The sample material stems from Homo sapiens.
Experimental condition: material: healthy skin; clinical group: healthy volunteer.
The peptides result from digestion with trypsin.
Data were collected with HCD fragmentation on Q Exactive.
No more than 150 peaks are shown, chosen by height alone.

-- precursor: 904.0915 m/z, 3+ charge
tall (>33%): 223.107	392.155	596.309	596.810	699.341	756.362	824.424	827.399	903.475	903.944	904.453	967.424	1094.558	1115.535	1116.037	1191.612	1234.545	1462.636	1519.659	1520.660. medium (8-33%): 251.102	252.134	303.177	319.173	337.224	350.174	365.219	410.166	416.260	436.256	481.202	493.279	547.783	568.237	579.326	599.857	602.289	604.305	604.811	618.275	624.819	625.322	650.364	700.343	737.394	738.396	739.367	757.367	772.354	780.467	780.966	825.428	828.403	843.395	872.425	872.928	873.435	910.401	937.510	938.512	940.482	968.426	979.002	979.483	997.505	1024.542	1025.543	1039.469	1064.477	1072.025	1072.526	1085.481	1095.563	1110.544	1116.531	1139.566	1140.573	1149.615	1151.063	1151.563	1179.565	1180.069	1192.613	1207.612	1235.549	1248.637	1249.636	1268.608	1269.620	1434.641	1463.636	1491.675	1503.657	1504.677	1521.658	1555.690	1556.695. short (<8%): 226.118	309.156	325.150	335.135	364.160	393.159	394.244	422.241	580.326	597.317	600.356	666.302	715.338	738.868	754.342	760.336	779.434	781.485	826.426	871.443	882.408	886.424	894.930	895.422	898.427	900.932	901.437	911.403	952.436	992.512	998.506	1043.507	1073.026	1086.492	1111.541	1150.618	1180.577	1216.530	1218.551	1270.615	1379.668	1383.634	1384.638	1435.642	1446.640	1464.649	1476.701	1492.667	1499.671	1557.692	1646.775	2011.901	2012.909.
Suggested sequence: [-17.0265]-QGPSGASGERGPP[+15.9949]GPMGPPGLAGPPGESGR
Reliability: 0.98
Modified residues: cyclisation to pyroglutamate on the N-terminus and oxidation on P13 | Calculated monoisotopic mass: 2709.2565 Da | Intensity explained: 63% | Bonds covered: 20 of 29 | Protein match: Collagen alpha-1(I) chain (COL1A1, P02452) | Location: 985-1014 | Species: Homo sapiens | Neutral mass: 2709.253 Da | Order taken from the database: Q1-S4, E9-R10, P13-G14, P25-E27, S28-R30
What each peak is:
m/z 596.309: y13²⁺
m/z 1519.659: b17
m/z 756.362: y8
m/z 827.399: y9
m/z 1094.558: y12
m/z 1520.660: b17 M+1
m/z 596.810: y13²⁺ M+1
m/z 1462.636: b16
m/z 1116.037: y24²⁺ M+1
m/z 1234.545: b14
m/z 699.341: y7
m/z 392.155: b5-H2O
m/z 1191.612: y13
m/z 1115.535: y24²⁺
m/z 967.424: b11
m/z 1072.526: y23²⁺ M+1
m/z 1095.563: y12 M+1
m/z 872.425: y19²⁺
m/z 910.401: b10
m/z 757.367: y8 M+1
m/z 1463.636: b16 M+1
m/z 1235.549: b14 M+1
m/z 1248.637: y14
m/z 1072.025: y23²⁺
m/z 828.403: y9 M+1
m/z 350.174: y7²⁺
m/z 481.202: b6
m/z 997.505: y11
m/z 410.166: b5
m/z 1192.613: y13 M+1
m/z 872.928: y19²⁺ M+1
m/z 624.819: y14²⁺
m/z 602.289: y6
m/z 252.134: internal GPP
m/z 1521.658: b17 M+2
m/z 1116.531: y24²⁺ M+2
m/z 1434.641: a16
m/z 1249.636: y14 M+1
m/z 493.279: internal PPGLAG
m/z 940.482: y10
m/z 1064.477: b12
m/z 968.426: b11 M+1
m/z 547.783: y12²⁺
m/z 700.343: y7 M+1
m/z 739.367: y16²⁺ M+1
m/z 568.237: b7
m/z 319.173: y3
m/z 365.219: internal PPGL
m/z 1151.563: y25²⁺ M+1
m/z 1180.069: y26²⁺ M+1
m/z 1179.565: y26²⁺
m/z 436.256: internal PPGLA
m/z 873.435: y19²⁺ M+2
m/z 1151.063: y25²⁺
m/z 625.322: y14²⁺ M+1
m/z 226.118: internal AGP
m/z 1435.642: a16 M+1
m/z 597.317: y13²⁺ M+2
m/z 1073.026: y23²⁺ M+2
m/z 1464.649: b16 M+2
m/z 335.135: b4-H2O
m/z 309.156: internal GPPG
m/z 911.403: b10 M+1
m/z 393.159: b5-H2O M+1
m/z 901.437: y20²⁺ M+1
m/z 666.302: b15²⁺
m/z 738.868: y16²⁺
m/z 1216.530: b14-H2O
m/z 1043.507: y22²⁺
m/z 325.150: internal GPP[+15.9949]G
m/z 1180.577: y26²⁺ M+2
m/z 998.506: y11 M+1
m/z 882.408: a10
m/z 1379.668: y15
m/z 760.336: b17²⁺
m/z 900.932: y20²⁺